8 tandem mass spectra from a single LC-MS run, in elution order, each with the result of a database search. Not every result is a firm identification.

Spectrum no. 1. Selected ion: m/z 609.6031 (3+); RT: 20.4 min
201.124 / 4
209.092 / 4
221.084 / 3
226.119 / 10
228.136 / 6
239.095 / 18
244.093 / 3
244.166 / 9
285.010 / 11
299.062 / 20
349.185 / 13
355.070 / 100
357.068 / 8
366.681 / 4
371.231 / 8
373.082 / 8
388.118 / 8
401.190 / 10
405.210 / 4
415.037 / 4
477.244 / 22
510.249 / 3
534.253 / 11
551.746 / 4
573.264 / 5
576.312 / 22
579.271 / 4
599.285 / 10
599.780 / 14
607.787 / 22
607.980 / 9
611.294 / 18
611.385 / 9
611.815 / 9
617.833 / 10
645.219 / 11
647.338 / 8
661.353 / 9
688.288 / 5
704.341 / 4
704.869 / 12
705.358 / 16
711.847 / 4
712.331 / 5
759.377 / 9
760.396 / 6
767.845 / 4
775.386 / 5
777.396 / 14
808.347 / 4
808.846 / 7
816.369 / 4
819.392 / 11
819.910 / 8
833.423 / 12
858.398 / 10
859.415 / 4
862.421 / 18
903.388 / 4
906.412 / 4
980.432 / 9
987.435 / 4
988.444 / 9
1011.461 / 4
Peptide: NKSNEDQSM[Oxidation]GNW[Dioxidation]QIK
Estimated confidence: tentative
Fragment ions:
201.124 / 4 ?
209.092 / 4 ?
221.084 / 3 ?
226.119 / 10 b_2-NH3
228.136 / 6 ?
239.095 / 18 ?
244.093 / 3 ?
244.166 / 9 ?
285.010 / 11 ?
299.062 / 20 ?
349.185 / 13 ?
355.070 / 100 ?
357.068 / 8 ?
366.681 / 4 ?
371.231 / 8 y_3-NH3
373.082 / 8 ?
388.118 / 8 ?
401.190 / 10 ?
405.210 / 4 ?
415.037 / 4 ?
477.244 / 22 ?
510.249 / 3 ?
534.253 / 11 ?
551.746 / 4 ?
573.264 / 5 b_5
576.312 / 22 ?
579.271 / 4 ?
599.285 / 10 ?
599.780 / 14 ?
607.787 / 22 ?
607.980 / 9 ?
611.294 / 18 ?
611.385 / 9 ?
611.815 / 9 ?
617.833 / 10 ?
645.219 / 11 ?
647.338 / 8 ?
661.353 / 9 ?
688.288 / 5 b_6
704.341 / 4 ?
704.869 / 12 ?
705.358 / 16 ?
711.847 / 4 ?
712.331 / 5 ?
759.377 / 9 ?
760.396 / 6 ?
767.845 / 4 ?
775.386 / 5 ?
777.396 / 14 y_6
808.347 / 4 ?
808.846 / 7 ?
816.369 / 4 ?
819.392 / 11 ?
819.910 / 8 ?
833.423 / 12 ?
858.398 / 10 ?
859.415 / 4 ?
862.421 / 18 ?
903.388 / 4 b_8
906.412 / 4 ?
980.432 / 9 ?
987.435 / 4 ?
988.444 / 9 ?
1011.461 / 4 y_8

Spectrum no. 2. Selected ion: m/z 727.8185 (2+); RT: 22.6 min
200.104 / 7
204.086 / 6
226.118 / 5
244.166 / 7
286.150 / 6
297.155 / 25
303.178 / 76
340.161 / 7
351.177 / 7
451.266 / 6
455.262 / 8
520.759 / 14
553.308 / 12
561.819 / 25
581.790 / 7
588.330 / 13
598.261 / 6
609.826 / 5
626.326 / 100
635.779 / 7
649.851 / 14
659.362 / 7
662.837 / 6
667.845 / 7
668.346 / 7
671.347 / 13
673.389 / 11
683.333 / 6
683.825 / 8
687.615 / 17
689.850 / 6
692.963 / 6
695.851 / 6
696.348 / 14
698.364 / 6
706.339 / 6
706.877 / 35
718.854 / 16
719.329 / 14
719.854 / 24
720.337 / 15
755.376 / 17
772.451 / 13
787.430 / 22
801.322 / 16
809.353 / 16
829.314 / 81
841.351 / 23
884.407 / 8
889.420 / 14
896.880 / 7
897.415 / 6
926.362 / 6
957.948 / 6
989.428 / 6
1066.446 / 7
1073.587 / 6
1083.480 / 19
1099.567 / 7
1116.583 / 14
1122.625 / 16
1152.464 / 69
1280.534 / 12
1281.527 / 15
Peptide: C[Pyro-carbamidomethyl]AAEREEPPEQR
Estimated confidence: fair
Fragment ions:
200.104 / 7 ?
204.086 / 6 ?
226.118 / 5 ?
244.166 / 7 ?
286.150 / 6 y_2-NH3
297.155 / 25 ?
303.178 / 76 y_2
340.161 / 7 ?
351.177 / 7 ?
451.266 / 6 ?
455.262 / 8 ?
520.759 / 14 y_8^2
553.308 / 12 ?
561.819 / 25 ?
581.790 / 7 ?
588.330 / 13 ?
598.261 / 6 ?
609.826 / 5 ?
626.326 / 100 y_5
635.779 / 7 ?
649.851 / 14 ?
659.362 / 7 ?
662.837 / 6 ?
667.845 / 7 ?
668.346 / 7 ?
671.347 / 13 ?
673.389 / 11 ?
683.333 / 6 ?
683.825 / 8 ?
687.615 / 17 ?
689.850 / 6 ?
692.963 / 6 ?
695.851 / 6 ?
696.348 / 14 ?
698.364 / 6 ?
706.339 / 6 ?
706.877 / 35 ?
718.854 / 16 ?
719.329 / 14 ?
719.854 / 24 ?
720.337 / 15 ?
755.376 / 17 ?
772.451 / 13 ?
787.430 / 22 ?
801.322 / 16 a_7
809.353 / 16 ?
829.314 / 81 b_7
841.351 / 23 ?
884.407 / 8 y_7
889.420 / 14 ?
896.880 / 7 ?
897.415 / 6 ?
926.362 / 6 b_8
957.948 / 6 ?
989.428 / 6 ?
1066.446 / 7 ?
1073.587 / 6 ?
1083.480 / 19 ?
1099.567 / 7 ?
1116.583 / 14 ?
1122.625 / 16 ?
1152.464 / 69 b_10
1280.534 / 12 ?
1281.527 / 15 ?

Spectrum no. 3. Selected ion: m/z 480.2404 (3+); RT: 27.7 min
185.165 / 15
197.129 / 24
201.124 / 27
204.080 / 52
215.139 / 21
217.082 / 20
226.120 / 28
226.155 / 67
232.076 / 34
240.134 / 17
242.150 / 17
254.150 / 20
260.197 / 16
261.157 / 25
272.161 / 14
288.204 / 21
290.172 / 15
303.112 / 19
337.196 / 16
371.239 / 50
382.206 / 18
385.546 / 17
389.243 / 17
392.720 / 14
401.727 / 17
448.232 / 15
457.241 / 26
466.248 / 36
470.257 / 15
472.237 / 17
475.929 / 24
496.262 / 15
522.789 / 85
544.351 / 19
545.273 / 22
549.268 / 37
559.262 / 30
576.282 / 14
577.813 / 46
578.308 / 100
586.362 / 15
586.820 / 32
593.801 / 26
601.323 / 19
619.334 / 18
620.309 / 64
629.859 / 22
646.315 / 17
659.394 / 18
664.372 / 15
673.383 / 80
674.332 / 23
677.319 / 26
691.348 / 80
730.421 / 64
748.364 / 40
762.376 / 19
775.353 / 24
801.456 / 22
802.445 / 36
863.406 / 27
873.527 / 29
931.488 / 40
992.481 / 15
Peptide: GFNKETAAAC[Carbamidomethyl]VE[Methyl]K
Estimated confidence: good
Fragment ions:
185.165 / 15 ?
197.129 / 24 ?
201.124 / 27 ?
204.080 / 52 ?
215.139 / 21 ?
217.082 / 20 ?
226.120 / 28 ?
226.155 / 67 ?
232.076 / 34 ?
240.134 / 17 ?
242.150 / 17 ?
254.150 / 20 ?
260.197 / 16 ?
261.157 / 25 ?
272.161 / 14 y_2-H2O
288.204 / 21 ?
290.172 / 15 y_2
303.112 / 19 ?
337.196 / 16 ?
371.239 / 50 ?
382.206 / 18 ?
385.546 / 17 ?
389.243 / 17 y_3
392.720 / 14 ?
401.727 / 17 ?
448.232 / 15 ?
457.241 / 26 ?
466.248 / 36 ?
470.257 / 15 ?
472.237 / 17 ?
475.929 / 24 ?
496.262 / 15 ?
522.789 / 85 ?
544.351 / 19 ?
545.273 / 22 ?
549.268 / 37 y_4
559.262 / 30 ?
576.282 / 14 b_5
577.813 / 46 ?
578.308 / 100 ?
586.362 / 15 ?
586.820 / 32 ?
593.801 / 26 ?
601.323 / 19 ?
619.334 / 18 ?
620.309 / 64 y_5
629.859 / 22 ?
646.315 / 17 ?
659.394 / 18 ?
664.372 / 15 ?
673.383 / 80 ?
674.332 / 23 ?
677.319 / 26 b_6
691.348 / 80 y_6
730.421 / 64 ?
748.364 / 40 b_7
762.376 / 19 y_7
775.353 / 24 ?
801.456 / 22 ?
802.445 / 36 ?
863.406 / 27 ?
873.527 / 29 ?
931.488 / 40 ?
992.481 / 15 y_9

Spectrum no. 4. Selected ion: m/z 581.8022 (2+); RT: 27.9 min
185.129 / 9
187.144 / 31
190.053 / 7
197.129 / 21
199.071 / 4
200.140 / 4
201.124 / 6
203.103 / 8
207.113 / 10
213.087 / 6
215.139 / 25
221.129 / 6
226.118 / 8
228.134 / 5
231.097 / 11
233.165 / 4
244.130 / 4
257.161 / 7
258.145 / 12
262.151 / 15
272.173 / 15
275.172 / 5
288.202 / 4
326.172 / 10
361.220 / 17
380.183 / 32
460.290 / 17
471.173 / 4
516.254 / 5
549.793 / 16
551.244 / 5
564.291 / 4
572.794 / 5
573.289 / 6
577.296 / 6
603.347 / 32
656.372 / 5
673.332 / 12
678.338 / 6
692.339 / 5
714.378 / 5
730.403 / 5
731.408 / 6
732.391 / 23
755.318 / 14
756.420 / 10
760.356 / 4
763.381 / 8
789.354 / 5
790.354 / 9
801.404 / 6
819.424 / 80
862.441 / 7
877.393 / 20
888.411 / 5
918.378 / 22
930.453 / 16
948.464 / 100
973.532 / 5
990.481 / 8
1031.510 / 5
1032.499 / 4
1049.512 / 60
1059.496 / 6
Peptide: ITESEE[Methyl]VVSR
Estimated confidence: good
Fragment ions:
185.129 / 9 ?
187.144 / 31 a_2
190.053 / 7 ?
197.129 / 21 b_2-H2O
199.071 / 4 ?
200.140 / 4 ?
201.124 / 6 ?
203.103 / 8 internal TE-CO
207.113 / 10 ?
213.087 / 6 internal TE-H2O
215.139 / 25 b_2
221.129 / 6 ?
226.118 / 8 ?
228.134 / 5 ?
231.097 / 11 internal TE
233.165 / 4 ?
244.130 / 4 ?
257.161 / 7 ?
258.145 / 12 ?
262.151 / 15 y_2
272.173 / 15 ?
275.172 / 5 ?
288.202 / 4 ?
326.172 / 10 b_3-H2O
361.220 / 17 y_3
380.183 / 32 ?
460.290 / 17 y_4
471.173 / 4 ?
516.254 / 5 y_9-H2O^2
549.793 / 16 ?
551.244 / 5 ?
564.291 / 4 ?
572.794 / 5 precursor-H2O^2
573.289 / 6 precursor-NH3^2
577.296 / 6 ?
603.347 / 32 y_5
656.372 / 5 ?
673.332 / 12 ?
678.338 / 6 ?
692.339 / 5 ?
714.378 / 5 y_6-H2O
730.403 / 5 ?
731.408 / 6 ?
732.391 / 23 y_6
755.318 / 14 ?
756.420 / 10 ?
760.356 / 4 ?
763.381 / 8 ?
789.354 / 5 ?
790.354 / 9 ?
801.404 / 6 ?
819.424 / 80 y_7
862.441 / 7 ?
877.393 / 20 ?
888.411 / 5 ?
918.378 / 22 ?
930.453 / 16 y_8-H2O
948.464 / 100 y_8
973.532 / 5 ?
990.481 / 8 ?
1031.510 / 5 y_9-H2O
1032.499 / 4 ?
1049.512 / 60 y_9
1059.496 / 6 ?

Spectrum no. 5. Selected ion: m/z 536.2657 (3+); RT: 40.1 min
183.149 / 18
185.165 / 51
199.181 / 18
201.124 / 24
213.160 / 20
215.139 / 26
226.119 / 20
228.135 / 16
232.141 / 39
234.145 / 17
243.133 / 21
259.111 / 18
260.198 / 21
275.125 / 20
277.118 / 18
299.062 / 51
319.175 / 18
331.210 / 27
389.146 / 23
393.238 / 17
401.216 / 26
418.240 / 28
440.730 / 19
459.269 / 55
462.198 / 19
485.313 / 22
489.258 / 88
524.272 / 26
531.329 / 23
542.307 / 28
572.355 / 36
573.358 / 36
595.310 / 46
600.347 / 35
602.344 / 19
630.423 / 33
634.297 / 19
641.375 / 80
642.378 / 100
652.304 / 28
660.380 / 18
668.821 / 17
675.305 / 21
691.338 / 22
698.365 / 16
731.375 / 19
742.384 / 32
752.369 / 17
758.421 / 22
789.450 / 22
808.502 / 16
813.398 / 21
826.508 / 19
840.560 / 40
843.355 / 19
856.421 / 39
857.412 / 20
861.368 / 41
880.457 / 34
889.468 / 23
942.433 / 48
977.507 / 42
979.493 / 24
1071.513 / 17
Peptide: KHPDSSVNFAE[Methyl]FSK
Estimated confidence: tentative
Fragment ions:
183.149 / 18 ?
185.165 / 51 ?
199.181 / 18 ?
201.124 / 24 ?
213.160 / 20 ?
215.139 / 26 ?
226.119 / 20 ?
228.135 / 16 ?
232.141 / 39 ?
234.145 / 17 y_2
243.133 / 21 ?
259.111 / 18 ?
260.198 / 21 ?
275.125 / 20 ?
277.118 / 18 ?
299.062 / 51 ?
319.175 / 18 ?
331.210 / 27 ?
389.146 / 23 ?
393.238 / 17 ?
401.216 / 26 ?
418.240 / 28 ?
440.730 / 19 ?
459.269 / 55 ?
462.198 / 19 ?
485.313 / 22 ?
489.258 / 88 ?
524.272 / 26 y_4
531.329 / 23 ?
542.307 / 28 ?
572.355 / 36 ?
573.358 / 36 ?
595.310 / 46 y_5
600.347 / 35 ?
602.344 / 19 ?
630.423 / 33 ?
634.297 / 19 b_6-H2O
641.375 / 80 ?
642.378 / 100 ?
652.304 / 28 b_6
660.380 / 18 ?
668.821 / 17 ?
675.305 / 21 ?
691.338 / 22 ?
698.365 / 16 ?
731.375 / 19 ?
742.384 / 32 y_6
752.369 / 17 ?
758.421 / 22 ?
789.450 / 22 ?
808.502 / 16 ?
813.398 / 21 ?
826.508 / 19 ?
840.560 / 40 ?
843.355 / 19 ?
856.421 / 39 y_7
857.412 / 20 ?
861.368 / 41 ?
880.457 / 34 ?
889.468 / 23 ?
942.433 / 48 ?
977.507 / 42 ?
979.493 / 24 ?
1071.513 / 17 ?

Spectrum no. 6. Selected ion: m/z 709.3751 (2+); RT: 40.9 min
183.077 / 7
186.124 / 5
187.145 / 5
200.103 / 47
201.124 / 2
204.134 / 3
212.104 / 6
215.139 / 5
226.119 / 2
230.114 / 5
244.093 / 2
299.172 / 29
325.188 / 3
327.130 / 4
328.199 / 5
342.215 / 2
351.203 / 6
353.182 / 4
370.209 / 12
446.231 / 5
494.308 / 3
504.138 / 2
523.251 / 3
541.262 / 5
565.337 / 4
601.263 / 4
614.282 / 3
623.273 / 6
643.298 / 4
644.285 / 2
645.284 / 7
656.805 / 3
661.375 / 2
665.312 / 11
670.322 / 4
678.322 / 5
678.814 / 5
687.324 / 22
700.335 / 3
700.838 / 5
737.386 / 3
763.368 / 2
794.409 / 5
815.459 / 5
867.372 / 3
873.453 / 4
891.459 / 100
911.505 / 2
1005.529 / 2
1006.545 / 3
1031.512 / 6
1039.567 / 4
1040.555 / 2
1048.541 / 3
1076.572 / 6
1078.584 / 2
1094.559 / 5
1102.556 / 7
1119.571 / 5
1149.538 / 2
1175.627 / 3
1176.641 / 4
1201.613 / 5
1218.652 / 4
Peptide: AQVAR[Deamidated]PGGDTIFGK
Estimated confidence: good
Fragment ions:
183.077 / 7 b_2-NH3
186.124 / 5 y_2-H2O
187.145 / 5 internal TI-CO
200.103 / 47 b_2
201.124 / 2 ?
204.134 / 3 y_2
212.104 / 6 internal PGG
215.139 / 5 internal TI
226.119 / 2 ?
230.114 / 5 ?
244.093 / 2 ?
299.172 / 29 b_3
325.188 / 3 ?
327.130 / 4 internal PGGD
328.199 / 5 internal VAR[Deamidated]
342.215 / 2 a_4
351.203 / 6 y_3
353.182 / 4 b_4-NH3
370.209 / 12 b_4
446.231 / 5 y_9^2
494.308 / 3 ?
504.138 / 2 ?
523.251 / 3 ?
541.262 / 5 internal PGGDTI
565.337 / 4 y_5
601.263 / 4 ?
614.282 / 3 ?
623.273 / 6 ?
643.298 / 4 ?
644.285 / 2 ?
645.284 / 7 ?
656.805 / 3 ?
661.375 / 2 ?
665.312 / 11 ?
670.322 / 4 ?
678.322 / 5 ?
678.814 / 5 ?
687.324 / 22 ?
700.335 / 3 ?
700.838 / 5 ?
737.386 / 3 y_7
763.368 / 2 ?
794.409 / 5 y_8
815.459 / 5 ?
867.372 / 3 ?
873.453 / 4 y_9-H2O
891.459 / 100 y_9
911.505 / 2 ?
1005.529 / 2 ?
1006.545 / 3 ?
1031.512 / 6 y_10-NH3
1039.567 / 4 ?
1040.555 / 2 ?
1048.541 / 3 y_10
1076.572 / 6 ?
1078.584 / 2 ?
1094.559 / 5 ?
1102.556 / 7 y_11-NH3
1119.571 / 5 y_11
1149.538 / 2 ?
1175.627 / 3 ?
1176.641 / 4 ?
1201.613 / 5 y_12-NH3
1218.652 / 4 y_12

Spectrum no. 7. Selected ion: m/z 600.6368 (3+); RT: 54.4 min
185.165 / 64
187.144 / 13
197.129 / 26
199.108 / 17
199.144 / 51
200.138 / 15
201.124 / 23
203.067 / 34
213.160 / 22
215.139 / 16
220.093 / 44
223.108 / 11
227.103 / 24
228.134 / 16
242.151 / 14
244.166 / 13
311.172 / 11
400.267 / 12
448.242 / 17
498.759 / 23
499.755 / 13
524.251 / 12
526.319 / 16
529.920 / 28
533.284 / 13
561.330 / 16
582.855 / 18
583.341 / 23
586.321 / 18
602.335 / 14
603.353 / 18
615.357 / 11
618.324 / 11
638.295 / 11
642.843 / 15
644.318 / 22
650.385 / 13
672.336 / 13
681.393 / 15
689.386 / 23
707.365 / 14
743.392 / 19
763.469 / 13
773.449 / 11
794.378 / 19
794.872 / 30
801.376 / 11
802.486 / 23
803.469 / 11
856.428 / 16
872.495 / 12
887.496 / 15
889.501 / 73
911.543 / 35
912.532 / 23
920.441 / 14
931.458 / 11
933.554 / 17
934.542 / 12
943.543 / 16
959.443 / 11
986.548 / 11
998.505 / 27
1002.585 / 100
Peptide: unknown

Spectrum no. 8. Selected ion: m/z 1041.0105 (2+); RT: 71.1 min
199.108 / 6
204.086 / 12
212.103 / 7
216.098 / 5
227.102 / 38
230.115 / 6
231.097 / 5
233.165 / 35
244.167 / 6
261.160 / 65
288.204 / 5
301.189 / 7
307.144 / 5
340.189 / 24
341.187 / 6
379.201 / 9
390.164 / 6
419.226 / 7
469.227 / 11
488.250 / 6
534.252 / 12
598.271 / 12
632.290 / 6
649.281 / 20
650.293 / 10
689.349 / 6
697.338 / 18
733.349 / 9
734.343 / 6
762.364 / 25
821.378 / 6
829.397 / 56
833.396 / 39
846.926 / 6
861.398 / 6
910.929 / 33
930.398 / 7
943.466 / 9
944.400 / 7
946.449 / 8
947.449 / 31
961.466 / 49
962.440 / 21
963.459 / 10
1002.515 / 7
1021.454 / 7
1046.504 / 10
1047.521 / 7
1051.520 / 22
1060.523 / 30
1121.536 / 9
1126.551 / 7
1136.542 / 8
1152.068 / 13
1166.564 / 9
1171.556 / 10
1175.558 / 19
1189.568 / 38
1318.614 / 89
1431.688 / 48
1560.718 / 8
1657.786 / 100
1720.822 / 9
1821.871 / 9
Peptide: IFYPEIEEVQALDDTE[Methyl]R
Estimated confidence: good
Fragment ions:
199.108 / 6 internal PE-CO
204.086 / 12 ?
212.103 / 7 ?
216.098 / 5 ?
227.102 / 38 internal PE
230.115 / 6 ?
231.097 / 5 ?
233.165 / 35 a_2
244.167 / 6 ?
261.160 / 65 b_2
288.204 / 5 ?
301.189 / 7 ?
307.144 / 5 ?
340.189 / 24 internal PEI
341.187 / 6 ?
379.201 / 9 ?
390.164 / 6 internal YPE
419.226 / 7 y_3
469.227 / 11 internal PEIE
488.250 / 6 ?
534.252 / 12 y_4
598.271 / 12 internal PEIEE
632.290 / 6 ?
649.281 / 20 y_5
650.293 / 10 ?
689.349 / 6 ?
697.338 / 18 internal PEIEEV
733.349 / 9 ?
734.343 / 6 ?
762.364 / 25 y_6
821.378 / 6 ?
829.397 / 56 y_14^2
833.396 / 39 y_7
846.926 / 6 ?
861.398 / 6 ?
910.929 / 33 y_15^2
930.398 / 7 ?
943.466 / 9 ?
944.400 / 7 ?
946.449 / 8 ?
947.449 / 31 ?
961.466 / 49 y_8
962.440 / 21 ?
963.459 / 10 ?
1002.515 / 7 ?
1021.454 / 7 ?
1046.504 / 10 ?
1047.521 / 7 ?
1051.520 / 22 ?
1060.523 / 30 y_9
1121.536 / 9 ?
1126.551 / 7 ?
1136.542 / 8 ?
1152.068 / 13 ?
1166.564 / 9 ?
1171.556 / 10 y_10-H2O
1175.558 / 19 ?
1189.568 / 38 y_10
1318.614 / 89 y_11
1431.688 / 48 y_12
1560.718 / 8 y_13
1657.786 / 100 y_14
1720.822 / 9 ?
1821.871 / 9 ?

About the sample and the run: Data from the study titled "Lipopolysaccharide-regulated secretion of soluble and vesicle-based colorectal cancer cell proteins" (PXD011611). The sample was obtained from Homo sapiens. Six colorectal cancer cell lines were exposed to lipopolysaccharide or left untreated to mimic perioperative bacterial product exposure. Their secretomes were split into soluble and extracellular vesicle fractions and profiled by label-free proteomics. Sample details: health: colorectal cancer. The proteins underwent trypsin digestion. Instrument: Q Exactive, HCD.